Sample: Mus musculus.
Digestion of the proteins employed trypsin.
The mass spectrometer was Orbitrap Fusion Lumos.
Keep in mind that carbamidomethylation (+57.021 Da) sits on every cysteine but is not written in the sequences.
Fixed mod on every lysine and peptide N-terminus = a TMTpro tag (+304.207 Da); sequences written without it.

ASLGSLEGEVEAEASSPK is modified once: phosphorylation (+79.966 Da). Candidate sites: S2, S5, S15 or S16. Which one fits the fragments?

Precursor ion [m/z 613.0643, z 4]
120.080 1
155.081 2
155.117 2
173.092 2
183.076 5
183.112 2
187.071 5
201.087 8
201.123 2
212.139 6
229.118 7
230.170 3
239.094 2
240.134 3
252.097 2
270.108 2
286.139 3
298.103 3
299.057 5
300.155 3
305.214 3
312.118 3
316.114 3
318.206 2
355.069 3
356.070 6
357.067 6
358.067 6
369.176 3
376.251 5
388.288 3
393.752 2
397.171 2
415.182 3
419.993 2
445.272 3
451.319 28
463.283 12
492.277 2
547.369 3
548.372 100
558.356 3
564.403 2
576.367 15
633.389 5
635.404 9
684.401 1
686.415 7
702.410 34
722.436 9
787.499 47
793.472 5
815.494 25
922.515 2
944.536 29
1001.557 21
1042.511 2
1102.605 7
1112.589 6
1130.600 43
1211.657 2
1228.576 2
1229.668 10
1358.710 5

The modification resides on S5; written in full, ASLGS[+79.9663]LEGEVEAEASSPK. With the modification on S5 there is a fit to b2 at 463.283, b3 at 576.367 and b4 at 633.389; with it on S2 there is not. Checked against y4 at 722.436, y5 at 793.472 and b9 at 1228.576: S5 fits, no fit for S15. The evidence from y3 at 635.404, y4 at 722.436 and y5 at 793.472 fits S5 and not S16.

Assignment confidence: 0.99
Annotated peaks:
| m/z | ion |
|---|---|
| 548.37 | y2 |
| 1130.60 | b9-H3PO4 |
| 702.41 | b5-H3PO4 |
| 944.54 | b7-H3PO4 |
| 451.32 | y1 |
| 815.49 | b6-H3PO4 |
| 1001.56 | b8-H3PO4 |
| 576.37 | b3 |
| 463.28 | b2 |
| 1229.67 | b10-H3PO4 |
| 635.40 | y3 |
| 722.44 | y4 |
| 201.09 | int. EA |
| 229.12 | int. EV |
| 633.39 | b4 |
| 376.25 | b1 |
| 793.47 | y5 |
| 1358.71 | b11-H3PO4 |
| 187.07 | int. EG |
| 183.08 | int. EA-H2O |
| 445.27 | b2-H2O |
| 316.11 | int. EGE |
| 305.21 | intact tag |
| 286.14 | int. GEV |
| 298.10 | int. EGE-H2O |
| 300.16 | int. LEG |
| 415.18 | int. EGEV |
| 558.36 | b3-H2O |
| 318.21 | y3++ |
| 1228.58 | b9 |
| 173.09 | int. EA-CO |
| 922.52 | y6 |
| 201.12 | int. SL |
| 1042.51 | b7 |
| 183.11 | int. SL-H2O |